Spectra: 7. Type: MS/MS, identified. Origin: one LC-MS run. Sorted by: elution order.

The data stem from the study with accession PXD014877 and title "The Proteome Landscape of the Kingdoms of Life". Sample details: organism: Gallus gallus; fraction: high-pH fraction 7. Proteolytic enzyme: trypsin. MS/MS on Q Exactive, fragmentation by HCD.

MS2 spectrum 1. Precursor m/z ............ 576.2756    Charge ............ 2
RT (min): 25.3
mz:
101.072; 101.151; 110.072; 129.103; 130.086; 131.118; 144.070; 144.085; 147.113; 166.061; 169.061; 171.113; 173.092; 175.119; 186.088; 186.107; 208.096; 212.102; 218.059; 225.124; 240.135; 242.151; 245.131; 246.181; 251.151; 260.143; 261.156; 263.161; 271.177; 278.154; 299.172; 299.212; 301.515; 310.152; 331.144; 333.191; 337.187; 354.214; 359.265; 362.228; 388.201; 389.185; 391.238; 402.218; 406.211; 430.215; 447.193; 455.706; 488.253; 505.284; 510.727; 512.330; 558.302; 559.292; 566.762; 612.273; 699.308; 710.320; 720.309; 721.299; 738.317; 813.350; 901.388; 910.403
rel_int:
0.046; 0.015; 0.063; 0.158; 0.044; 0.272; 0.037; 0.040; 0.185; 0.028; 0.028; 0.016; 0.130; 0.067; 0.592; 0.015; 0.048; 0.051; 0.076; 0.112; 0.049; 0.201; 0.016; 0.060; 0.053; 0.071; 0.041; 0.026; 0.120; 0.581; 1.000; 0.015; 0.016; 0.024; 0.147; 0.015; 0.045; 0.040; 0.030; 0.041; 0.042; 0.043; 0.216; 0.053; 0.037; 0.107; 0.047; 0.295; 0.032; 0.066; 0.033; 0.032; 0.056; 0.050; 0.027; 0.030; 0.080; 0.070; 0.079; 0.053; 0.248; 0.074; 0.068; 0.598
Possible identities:
1. LQPNSSQSHPG | almost certain, 99%
Molecular formula: C47H74N16O18 | Matched intensity: 25% | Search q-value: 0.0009 | From protein: Adhesion G-protein coupled receptor G1 (ADGRG1, A0A8V0ZZX7) | Location: 657-667 | Taxon: Gallus gallus
Peak identities:
* 910.403 = y9
* 455.706 = y9(2+)
* 242.151 = b2
* 173.092 = y2
* 225.124 = b2-NH3
* 699.308 = y7
* 813.350 = y8
* 110.072 = imm. H
* 447.193 = y9-NH3(2+)
* 101.072 = imm. Q
* 510.727 = y10-H2O(2+)
* 612.273 = y6
* 310.152 = y3

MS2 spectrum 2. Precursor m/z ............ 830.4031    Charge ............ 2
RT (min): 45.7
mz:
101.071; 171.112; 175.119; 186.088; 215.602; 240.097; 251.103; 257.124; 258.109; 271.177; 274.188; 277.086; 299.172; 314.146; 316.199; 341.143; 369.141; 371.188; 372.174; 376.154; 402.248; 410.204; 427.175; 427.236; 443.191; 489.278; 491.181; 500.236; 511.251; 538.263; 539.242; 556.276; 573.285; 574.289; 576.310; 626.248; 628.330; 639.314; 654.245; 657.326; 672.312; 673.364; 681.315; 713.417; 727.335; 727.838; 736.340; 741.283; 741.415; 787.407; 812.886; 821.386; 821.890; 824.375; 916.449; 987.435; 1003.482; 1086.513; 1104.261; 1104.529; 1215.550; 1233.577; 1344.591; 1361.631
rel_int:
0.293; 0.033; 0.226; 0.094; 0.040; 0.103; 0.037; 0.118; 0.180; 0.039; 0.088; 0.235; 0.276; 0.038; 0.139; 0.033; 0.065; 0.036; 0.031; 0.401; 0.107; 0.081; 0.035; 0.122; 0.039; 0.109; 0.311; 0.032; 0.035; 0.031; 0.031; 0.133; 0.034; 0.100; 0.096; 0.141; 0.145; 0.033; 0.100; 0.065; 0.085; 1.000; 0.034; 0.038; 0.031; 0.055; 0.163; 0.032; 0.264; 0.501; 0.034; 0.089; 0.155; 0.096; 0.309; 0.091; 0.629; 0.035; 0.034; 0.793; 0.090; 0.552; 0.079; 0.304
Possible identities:
1. LGQQETSENPSSQVR | almost certain, 99%
Molecular formula: C66H110N22O28 | Matched intensity: 71% | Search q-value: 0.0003 | From protein: Marker of proliferation Ki-67 (MKI67, A0A8V0XI12) | Location: 2014-2028 | Taxon: Gallus gallus
Peak identities:
* 673.364 = y6
* 1104.529 = y10
* 1003.482 = y9
* 1233.577 = y11
* 787.407 = y7
* 916.449 = y8
* 1361.631 = y12
* 101.071 = imm. Q
* 299.172 = b3
* 175.119 = y1
* 258.109 = internal QE
* 736.340 = y13-H2O(2+)
* 821.890 = precursor-NH3(2+)
* 556.276 = b5
* 257.124 = internal QQ
* 489.278 = y4
* 402.248 = y3
* 240.097 = internal QE-H2O
* 576.310 = y5
* 186.088 = internal GQ
* 987.435 = b9
* 1215.550 = y11-H2O
* 274.188 = y2
* 672.312 = y12-H2O(2+)
* 410.204 = b4-NH3
* 657.326 = b6
* 271.177 = a3
* 443.191 = internal GQQE
* 314.146 = internal GQQ
* 1086.513 = y10-H2O
* 681.315 = y12(2+)
* 171.112 = b2
* 639.314 = b6-H2O
* 539.242 = b5-NH3
* 538.263 = b5-H2O

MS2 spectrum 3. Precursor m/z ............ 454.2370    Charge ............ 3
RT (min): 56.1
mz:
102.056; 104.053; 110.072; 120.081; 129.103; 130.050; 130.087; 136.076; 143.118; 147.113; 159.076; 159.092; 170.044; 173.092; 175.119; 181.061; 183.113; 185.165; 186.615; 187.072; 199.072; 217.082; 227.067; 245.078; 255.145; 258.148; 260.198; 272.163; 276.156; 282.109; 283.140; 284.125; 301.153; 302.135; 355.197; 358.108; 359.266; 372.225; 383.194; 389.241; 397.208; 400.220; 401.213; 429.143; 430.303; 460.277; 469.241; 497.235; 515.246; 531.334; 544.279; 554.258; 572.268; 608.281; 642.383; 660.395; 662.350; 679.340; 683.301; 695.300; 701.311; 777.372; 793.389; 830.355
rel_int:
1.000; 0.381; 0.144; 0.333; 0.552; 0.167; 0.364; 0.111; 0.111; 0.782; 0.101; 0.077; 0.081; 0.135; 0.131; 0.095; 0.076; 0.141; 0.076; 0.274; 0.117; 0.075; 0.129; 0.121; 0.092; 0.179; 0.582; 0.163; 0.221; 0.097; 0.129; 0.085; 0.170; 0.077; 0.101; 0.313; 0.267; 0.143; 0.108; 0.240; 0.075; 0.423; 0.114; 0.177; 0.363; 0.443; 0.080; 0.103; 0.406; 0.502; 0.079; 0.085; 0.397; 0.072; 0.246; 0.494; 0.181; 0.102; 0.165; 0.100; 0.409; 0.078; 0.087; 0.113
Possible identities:
1. KGDVDGEETAVLK | almost certain, 99%
Molecular formula: C57H97N15O23 | Matched intensity: 59% | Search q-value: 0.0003 | From protein: tRNA-dihydrouridine(16/17) synthase [NAD(P)(+)]-like (DUS1L, A0A8V1AID9) | Location: 472-484 | Taxon: Gallus gallus
Peak identities:
* 102.056 = imm. E
* 147.113 = y1
* 260.198 = y2
* 129.103 = y1-H2O
* 660.395 = y6
* 400.220 = b4
* 701.311 = b7
* 515.246 = b5
* 572.268 = b6
* 130.087 = y1-NH3
* 430.303 = y4
* 187.072 = internal GE
* 359.266 = y3
* 642.383 = y6-H2O
* 301.153 = b3
* 683.301 = b7-H2O
* 272.163 = internal TAV
* 372.225 = a4
* 173.092 = internal TA
* 283.140 = b3-H2O
* 830.355 = b8
* 383.194 = b4-NH3
* 497.235 = b5-H2O
* 159.076 = internal GE-CO
* 284.125 = b3-NH3
* 554.258 = b6-H2O
* 302.135 = internal ETA

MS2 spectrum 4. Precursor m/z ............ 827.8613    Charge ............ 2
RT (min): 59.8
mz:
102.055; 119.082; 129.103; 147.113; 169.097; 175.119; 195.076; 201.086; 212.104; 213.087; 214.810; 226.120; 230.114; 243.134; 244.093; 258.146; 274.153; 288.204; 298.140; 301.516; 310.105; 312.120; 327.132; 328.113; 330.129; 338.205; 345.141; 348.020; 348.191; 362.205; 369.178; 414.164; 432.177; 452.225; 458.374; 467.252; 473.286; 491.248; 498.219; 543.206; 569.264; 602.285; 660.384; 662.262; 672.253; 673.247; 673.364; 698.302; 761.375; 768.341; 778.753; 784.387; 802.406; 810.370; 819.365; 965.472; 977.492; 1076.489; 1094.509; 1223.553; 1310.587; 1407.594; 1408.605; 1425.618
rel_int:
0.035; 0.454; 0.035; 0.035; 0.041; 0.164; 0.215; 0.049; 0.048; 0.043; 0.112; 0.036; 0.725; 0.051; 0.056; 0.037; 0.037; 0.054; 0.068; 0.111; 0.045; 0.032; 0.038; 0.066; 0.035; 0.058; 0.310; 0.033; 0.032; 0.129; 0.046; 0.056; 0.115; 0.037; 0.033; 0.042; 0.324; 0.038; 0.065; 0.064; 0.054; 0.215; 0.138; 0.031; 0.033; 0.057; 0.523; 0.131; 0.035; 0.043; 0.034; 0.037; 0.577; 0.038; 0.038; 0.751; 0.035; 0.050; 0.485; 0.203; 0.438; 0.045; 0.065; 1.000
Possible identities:
1. TQDSEEYEAEGQLR | almost certain, 99%
Molecular formula: C67H103N19O30 | Matched intensity: 71% | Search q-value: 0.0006 | From protein: Ninein (NIN, A0A8V0ZH33) | Location: 149-162 | Taxon: Gallus gallus
Peak identities:
* 1425.618 = y12
* 965.472 = y8
* 230.114 = b2
* 802.406 = y7
* 673.364 = y6
* 1094.509 = y9
* 1310.587 = y11
* 473.286 = y4
* 345.141 = b3
* 1223.553 = y10
* 175.119 = y1
* 432.177 = b4
* 328.113 = b3-NH3
* 1408.605 = y12-NH3
* 543.206 = b5-H2O
* 244.093 = internal QD
* 414.164 = b4-H2O
* 288.204 = y2
* 1076.489 = y9-H2O
* 201.086 = internal EA
* 212.104 = b2-H2O
* 1407.594 = y12-H2O
* 213.087 = b2-NH3
* 768.341 = y13-H2O(2+)
* 327.132 = b3-H2O
* 784.387 = y7-H2O
* 102.055 = imm. E
* 330.129 = internal EAE
* 672.253 = b6-H2O
* 312.120 = internal EAE-H2O

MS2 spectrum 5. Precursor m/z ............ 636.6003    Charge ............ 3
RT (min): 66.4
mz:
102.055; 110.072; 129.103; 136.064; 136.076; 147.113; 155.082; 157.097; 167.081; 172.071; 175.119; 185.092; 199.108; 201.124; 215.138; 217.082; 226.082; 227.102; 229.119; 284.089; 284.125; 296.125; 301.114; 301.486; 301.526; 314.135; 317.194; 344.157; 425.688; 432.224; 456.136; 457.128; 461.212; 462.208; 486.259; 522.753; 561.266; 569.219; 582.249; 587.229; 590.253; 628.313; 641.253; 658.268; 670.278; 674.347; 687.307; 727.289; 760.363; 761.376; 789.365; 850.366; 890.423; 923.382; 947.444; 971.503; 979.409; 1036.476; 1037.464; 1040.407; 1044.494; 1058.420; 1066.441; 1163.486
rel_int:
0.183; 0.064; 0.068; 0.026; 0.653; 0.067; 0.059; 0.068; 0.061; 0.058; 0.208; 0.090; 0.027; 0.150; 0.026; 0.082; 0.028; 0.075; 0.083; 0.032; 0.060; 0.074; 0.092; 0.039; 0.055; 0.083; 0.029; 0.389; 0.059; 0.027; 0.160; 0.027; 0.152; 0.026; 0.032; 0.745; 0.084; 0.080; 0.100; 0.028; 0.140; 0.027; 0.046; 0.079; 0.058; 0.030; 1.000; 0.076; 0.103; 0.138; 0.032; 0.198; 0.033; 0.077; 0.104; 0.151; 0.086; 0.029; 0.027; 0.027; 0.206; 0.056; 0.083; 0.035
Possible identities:
1. ENDDLASPSEYPENGDR | almost certain, 99%
Molecular formula: C77H114N22O35 | Matched intensity: 66% | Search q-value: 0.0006 | From protein: Nuclear pore complex protein Nup98-Nup96 (NUP98, A0A8V0XI70) | Location: 617-633 | Taxon: Gallus gallus
Peak identities:
* 687.307 = y6
* 136.076 = imm. Y
* 344.157 = y6(2+)
* 175.119 = y1
* 850.366 = y7
* 102.055 = a1
* 456.136 = b4-H2O
* 461.212 = y4
* 201.124 = internal DL-CO
* 590.253 = y5
* 582.249 = y10(2+)
* 301.114 = internal ENG
* 185.092 = internal SP
* 979.409 = y8
* 1066.441 = y9
* 314.135 = internal PSE
* 229.119 = internal DL
* 217.082 = internal SE
* 569.219 = b5-H2O
* 658.268 = b6
* 727.289 = b7-H2O
* 227.102 = internal PE
* 296.125 = internal PSE-H2O
* 157.097 = internal SP-CO
* 167.081 = internal SP-H2O
* 425.688 = y7(2+)
* 172.071 = internal NG
* 670.278 = y6-NH3
* 1058.420 = b10
* 1163.486 = y10
* 587.229 = b5
* 226.082 = b2-H2O
* 1040.407 = b10-H2O
* 199.108 = internal PE-CO

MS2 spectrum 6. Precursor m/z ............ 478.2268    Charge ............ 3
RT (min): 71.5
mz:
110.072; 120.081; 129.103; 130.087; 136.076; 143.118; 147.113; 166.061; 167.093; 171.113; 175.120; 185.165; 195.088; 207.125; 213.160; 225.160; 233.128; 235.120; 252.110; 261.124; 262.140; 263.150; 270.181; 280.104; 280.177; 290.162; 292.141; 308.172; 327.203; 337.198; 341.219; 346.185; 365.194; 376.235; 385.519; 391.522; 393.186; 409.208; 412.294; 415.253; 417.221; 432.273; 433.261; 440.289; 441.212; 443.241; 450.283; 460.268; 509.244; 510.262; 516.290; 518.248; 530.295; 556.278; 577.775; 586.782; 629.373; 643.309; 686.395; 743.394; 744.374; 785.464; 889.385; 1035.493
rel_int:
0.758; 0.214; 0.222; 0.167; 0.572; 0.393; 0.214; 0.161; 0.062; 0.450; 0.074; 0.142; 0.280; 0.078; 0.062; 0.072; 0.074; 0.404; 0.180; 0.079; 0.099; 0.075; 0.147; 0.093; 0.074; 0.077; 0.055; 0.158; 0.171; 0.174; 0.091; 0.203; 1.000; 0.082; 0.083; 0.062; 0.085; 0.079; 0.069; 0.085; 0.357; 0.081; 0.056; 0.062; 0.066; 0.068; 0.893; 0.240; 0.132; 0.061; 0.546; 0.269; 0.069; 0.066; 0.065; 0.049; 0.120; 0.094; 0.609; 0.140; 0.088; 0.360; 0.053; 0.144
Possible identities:
1. YPHPGHTSFFDK | almost certain, 99%
Molecular formula: C68H89N17O18 | Matched intensity: 29% | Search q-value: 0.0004 | From protein: Nuclear distribution protein nudE-like 1 (NDEL1, Q5ZKH4) | Location: 303-314 | Taxon: Gallus gallus
Peak identities:
* 110.072 = imm. H
* 136.076 = imm. Y
* 518.248 = y9(2+)
* 129.103 = y1-H2O
* 147.113 = y1
* 120.081 = imm. F
* 130.087 = y1-NH3
* 1035.493 = y9
* 509.244 = y9-H2O(2+)
* 262.140 = y2
* 643.309 = y5
* 393.186 = internal PGHT
* 409.208 = y3
* 261.124 = b2
* 233.128 = a2
* 441.212 = y7(2+)
* 556.278 = y4
* 577.775 = y10-H2O(2+)
* 391.522 = y10(3+)
* 292.141 = internal HPG
* 586.782 = y10(2+)

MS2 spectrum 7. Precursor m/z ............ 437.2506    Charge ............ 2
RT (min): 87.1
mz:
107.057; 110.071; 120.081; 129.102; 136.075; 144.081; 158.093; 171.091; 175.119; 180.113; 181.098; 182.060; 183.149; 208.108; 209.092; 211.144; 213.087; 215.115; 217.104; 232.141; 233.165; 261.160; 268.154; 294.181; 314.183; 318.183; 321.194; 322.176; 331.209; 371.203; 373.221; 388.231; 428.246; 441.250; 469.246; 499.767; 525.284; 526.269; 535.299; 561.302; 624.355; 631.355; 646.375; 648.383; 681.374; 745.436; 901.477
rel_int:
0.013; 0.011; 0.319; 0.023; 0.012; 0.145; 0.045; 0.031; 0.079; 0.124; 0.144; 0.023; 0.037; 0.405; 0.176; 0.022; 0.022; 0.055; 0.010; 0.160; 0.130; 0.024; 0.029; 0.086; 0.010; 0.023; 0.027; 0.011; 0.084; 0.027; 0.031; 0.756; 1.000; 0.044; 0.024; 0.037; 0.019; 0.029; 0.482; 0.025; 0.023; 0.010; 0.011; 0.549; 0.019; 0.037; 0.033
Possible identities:
1. QPLFGVGR | almost certain, 99%
Molecular formula: C40H64N12O10 | Matched intensity: 85% | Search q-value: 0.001 | From protein: Mitochondrial ribosomal protein S34 (MRPS34, A0A8V0YY68) | Location: 70-77 | Taxon: Gallus gallus
Peak identities:
* 428.246 = precursor-H2O(2+)
* 388.231 = y4
* 648.383 = y6
* 535.299 = y5
* 208.108 = b2-H2O
* 120.081 = imm. F
* 209.092 = b2-NH3
* 232.141 = y2
* 233.165 = internal LF-CO
* 331.209 = y3
* 175.119 = y1
* 215.115 = y2-NH3
* 158.093 = y1-NH3
* 745.436 = y7
* 183.149 = internal PL-CO
* 373.221 = y7(2+)
* 526.269 = b5-NH3
* 268.154 = y5(2+)
* 371.203 = y4-NH3
* 321.194 = b3-H2O
* 469.246 = b4-NH3
* 261.160 = internal LF
* 318.183 = internal LFG
* 624.355 = b6-H2O
* 211.144 = internal PL
* 681.374 = b7-H2O
* 525.284 = b5-H2O
* 322.176 = b3-NH3
* 314.183 = y3-NH3
* 631.355 = y6-NH3